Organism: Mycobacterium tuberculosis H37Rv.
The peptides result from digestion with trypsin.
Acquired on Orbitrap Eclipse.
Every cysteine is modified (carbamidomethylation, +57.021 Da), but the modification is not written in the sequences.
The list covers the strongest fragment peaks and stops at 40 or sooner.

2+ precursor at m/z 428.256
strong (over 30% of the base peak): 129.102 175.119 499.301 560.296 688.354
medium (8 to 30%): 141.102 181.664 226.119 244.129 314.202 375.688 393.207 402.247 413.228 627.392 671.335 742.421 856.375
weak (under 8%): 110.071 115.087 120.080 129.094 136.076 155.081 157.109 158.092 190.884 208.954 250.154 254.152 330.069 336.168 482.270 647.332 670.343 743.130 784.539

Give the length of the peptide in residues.
Number of residues: 8.

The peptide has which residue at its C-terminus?
Arginine [R].

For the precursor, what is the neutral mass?
A neutral mass of 854.497 Da follows from (m/z − 1.00728) × 2.

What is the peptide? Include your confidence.
* IDKPGVAR: confident

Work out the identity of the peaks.
499.30: y5+, 175.12: y1+, 627.39: y6+, 314.20: y6++, 742.42: y7+, 402.25: y4+, 158.09: y1-NH3+, 482.27: y5-NH3+, 157.11: y1-H2O+, 254.15: int PGV, 250.15: y5++